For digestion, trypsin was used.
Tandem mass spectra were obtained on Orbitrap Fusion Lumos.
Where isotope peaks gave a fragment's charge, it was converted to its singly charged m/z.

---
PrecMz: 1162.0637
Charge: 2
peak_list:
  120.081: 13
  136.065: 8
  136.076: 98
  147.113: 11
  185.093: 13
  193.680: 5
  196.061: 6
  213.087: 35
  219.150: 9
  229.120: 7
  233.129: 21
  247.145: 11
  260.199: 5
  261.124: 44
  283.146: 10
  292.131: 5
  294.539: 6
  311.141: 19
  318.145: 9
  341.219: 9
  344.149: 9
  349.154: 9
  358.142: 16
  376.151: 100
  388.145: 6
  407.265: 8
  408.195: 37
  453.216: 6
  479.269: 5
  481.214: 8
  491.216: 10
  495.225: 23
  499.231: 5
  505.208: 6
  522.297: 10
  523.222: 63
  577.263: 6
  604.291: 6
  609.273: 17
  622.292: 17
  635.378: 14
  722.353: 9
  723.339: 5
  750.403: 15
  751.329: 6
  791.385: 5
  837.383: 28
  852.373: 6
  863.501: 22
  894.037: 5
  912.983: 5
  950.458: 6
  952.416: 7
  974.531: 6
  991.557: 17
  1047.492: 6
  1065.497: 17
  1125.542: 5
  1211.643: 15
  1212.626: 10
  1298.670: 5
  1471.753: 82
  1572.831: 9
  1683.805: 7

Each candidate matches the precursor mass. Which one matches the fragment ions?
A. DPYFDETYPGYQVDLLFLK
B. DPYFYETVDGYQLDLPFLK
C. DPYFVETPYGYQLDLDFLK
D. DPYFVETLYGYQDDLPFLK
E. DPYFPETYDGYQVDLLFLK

Option C, DPYFVETPYGYQLDLDFLK.

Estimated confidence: 99%
Explained peaks:
147.113  y1
260.199  y2
407.265  y3
522.297  y4
635.378  y5
750.403  y6
863.501  y7
991.557  y8
1211.643  y10
1471.753  y12
213.087  b2
376.151  b3
523.222  b4
622.292  b5
751.329  b6
852.373  b7
974.531  y8-NH3
1683.805  y14-H2O
1047.492  y17-NH3^2
358.142  b3-H2O
505.208  b4-H2O
185.093  a2
495.225  a4
723.339  a6
219.150  int. FV-CO
229.120  int. VE
233.129  int. PY-CO
247.145  int. FV
261.124  int. PY
283.146  int. YF-CO
292.131  int. YQ
311.141  int. YF
318.145  int. PYG
344.149  int. DLD
349.154  int. GYQ
408.195  int. PYF
481.214  int. PYGY
491.216  int. ETPY
609.273  int. PYGYQ
722.353  int. PYGYQL
120.081  imm(F)
136.076  imm(Y)